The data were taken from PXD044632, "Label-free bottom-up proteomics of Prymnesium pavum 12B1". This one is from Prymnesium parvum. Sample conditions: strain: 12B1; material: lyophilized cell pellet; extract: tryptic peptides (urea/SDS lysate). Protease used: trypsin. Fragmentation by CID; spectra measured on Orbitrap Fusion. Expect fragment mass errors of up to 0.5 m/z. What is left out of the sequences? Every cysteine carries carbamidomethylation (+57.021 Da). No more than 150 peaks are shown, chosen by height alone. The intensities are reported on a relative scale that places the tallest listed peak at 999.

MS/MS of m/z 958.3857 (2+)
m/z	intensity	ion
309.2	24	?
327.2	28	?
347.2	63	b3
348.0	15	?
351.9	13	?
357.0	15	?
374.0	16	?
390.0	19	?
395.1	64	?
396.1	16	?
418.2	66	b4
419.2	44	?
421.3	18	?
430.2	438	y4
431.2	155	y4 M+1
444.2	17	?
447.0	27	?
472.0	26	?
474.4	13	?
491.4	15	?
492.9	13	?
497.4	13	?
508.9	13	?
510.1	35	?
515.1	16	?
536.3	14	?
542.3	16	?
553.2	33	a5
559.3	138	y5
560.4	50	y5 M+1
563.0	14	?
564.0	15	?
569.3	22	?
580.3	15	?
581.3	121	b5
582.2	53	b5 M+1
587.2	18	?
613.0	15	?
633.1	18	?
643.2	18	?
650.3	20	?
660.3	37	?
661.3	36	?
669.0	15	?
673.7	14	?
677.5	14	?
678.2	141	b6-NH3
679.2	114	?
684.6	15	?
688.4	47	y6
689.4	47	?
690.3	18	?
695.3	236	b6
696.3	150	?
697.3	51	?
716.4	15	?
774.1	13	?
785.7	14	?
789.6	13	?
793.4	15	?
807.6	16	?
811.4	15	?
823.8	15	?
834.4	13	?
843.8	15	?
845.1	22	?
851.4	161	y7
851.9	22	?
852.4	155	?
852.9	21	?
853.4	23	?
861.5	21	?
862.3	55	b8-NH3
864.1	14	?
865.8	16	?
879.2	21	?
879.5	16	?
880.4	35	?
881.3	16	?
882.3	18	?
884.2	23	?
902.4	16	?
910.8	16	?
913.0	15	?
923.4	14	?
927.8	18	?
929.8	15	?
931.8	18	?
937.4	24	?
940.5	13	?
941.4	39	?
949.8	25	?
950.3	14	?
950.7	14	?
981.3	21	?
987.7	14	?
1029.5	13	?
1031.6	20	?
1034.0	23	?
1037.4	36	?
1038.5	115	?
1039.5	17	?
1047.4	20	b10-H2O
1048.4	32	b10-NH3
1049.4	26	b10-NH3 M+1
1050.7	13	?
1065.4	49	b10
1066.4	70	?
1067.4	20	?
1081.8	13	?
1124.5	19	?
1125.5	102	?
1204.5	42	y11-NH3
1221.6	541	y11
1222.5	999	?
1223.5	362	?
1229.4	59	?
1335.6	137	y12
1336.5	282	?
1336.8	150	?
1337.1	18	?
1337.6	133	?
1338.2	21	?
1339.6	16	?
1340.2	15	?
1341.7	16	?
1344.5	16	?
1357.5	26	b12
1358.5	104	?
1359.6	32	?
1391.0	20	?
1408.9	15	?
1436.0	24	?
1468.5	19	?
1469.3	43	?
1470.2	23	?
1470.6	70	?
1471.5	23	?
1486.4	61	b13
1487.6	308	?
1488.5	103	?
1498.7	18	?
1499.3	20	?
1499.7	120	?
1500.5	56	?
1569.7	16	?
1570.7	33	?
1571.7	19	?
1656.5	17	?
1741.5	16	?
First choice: ADCAYNPSGEYEEPASR
Match confidence: 99%
Formula: C79H114N22O32S | Calculated mass: 1914.7690 Da | Matched intensity: 32% | From protein: Phospholipase B-like (AB1Y20_002655, A0AB34J9S3) | Residues: 142-158 | Species: Prymnesium parvum | Stretches of unproven order: A1-C3, P7-E10, P14-R17